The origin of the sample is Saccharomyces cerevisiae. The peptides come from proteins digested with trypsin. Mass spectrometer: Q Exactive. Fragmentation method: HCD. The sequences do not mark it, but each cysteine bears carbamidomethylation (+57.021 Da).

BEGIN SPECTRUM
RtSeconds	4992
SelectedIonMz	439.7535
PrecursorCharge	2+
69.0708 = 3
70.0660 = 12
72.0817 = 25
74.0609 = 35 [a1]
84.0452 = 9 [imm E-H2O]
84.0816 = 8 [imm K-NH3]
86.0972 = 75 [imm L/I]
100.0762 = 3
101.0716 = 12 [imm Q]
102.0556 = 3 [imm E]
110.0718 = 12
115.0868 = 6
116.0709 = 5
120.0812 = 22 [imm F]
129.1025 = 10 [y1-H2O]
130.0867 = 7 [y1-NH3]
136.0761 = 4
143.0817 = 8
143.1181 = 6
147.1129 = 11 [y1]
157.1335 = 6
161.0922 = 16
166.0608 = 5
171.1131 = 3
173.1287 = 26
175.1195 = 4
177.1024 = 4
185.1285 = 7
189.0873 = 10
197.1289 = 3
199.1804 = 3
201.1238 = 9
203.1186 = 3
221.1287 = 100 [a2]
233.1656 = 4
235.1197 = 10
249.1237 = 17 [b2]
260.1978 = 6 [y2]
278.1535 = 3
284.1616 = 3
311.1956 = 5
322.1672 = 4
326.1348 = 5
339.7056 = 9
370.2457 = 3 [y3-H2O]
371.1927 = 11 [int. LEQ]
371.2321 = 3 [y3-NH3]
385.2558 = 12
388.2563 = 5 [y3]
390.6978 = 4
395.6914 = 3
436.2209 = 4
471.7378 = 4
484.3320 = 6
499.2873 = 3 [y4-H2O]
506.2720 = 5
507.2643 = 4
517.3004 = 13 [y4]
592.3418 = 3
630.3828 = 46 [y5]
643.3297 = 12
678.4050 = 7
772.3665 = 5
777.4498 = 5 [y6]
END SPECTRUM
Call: TFLEQLK
Match confidence: very strong, 99%
Modifications: none
Calculated monoisotopic mass: 877.4909 Da
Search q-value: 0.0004
From protein: Sister chromatid cohesion protein PDS5 (PDS5, Q04264)
Species: Saccharomyces cerevisiae
Order not shown by the fragments: none